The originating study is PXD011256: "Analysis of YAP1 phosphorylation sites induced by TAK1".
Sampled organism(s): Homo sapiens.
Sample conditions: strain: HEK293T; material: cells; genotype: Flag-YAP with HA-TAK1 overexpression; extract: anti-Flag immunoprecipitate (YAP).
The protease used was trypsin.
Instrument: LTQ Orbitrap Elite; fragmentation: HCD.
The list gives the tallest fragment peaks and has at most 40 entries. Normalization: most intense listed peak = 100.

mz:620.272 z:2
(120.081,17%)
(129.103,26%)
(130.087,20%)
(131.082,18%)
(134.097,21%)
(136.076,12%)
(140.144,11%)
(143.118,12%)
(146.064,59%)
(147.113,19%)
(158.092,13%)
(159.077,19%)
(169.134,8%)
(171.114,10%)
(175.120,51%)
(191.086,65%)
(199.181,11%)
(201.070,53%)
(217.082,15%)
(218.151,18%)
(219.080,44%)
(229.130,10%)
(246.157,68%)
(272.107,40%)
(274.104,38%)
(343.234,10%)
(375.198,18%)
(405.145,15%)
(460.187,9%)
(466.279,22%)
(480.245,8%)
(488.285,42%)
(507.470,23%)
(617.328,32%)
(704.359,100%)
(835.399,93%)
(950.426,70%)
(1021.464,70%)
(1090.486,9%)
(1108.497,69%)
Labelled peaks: 131.082 (int SA-CO) | 158.092 (y1-NH3) | 159.077 (int SA) | 175.120 (y1) | 191.086 (a2) | 201.070 (b2-H2O) | 217.082 (int SE) | 219.080 (b2) | 229.130 (y2-NH3) | 246.157 (y2) | 272.107 (b3-H2O) | 274.104 (int SAD) | 375.198 (y3) | 405.145 (b4) | 488.285 (y4) | 617.328 (y5) | 704.359 (y6) | 835.399 (y7) | 950.426 (y8) | 1021.464 (y9) | 1090.486 (y10-H2O) | 1108.497 (y10)
Proposed sequence: MSADMSEIEAR
Conf.: very high, 99%
Modified residues: none; Formula: C48H82N14O20S2; Monoisotopic mass: 1238.5271 Da; Matched intensity: 75%; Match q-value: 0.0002; From protein: Mitogen-activated protein kinase kinase kinase 7 (MAP3K7, O43318); Location: 388-398; Order not shown by the fragments: none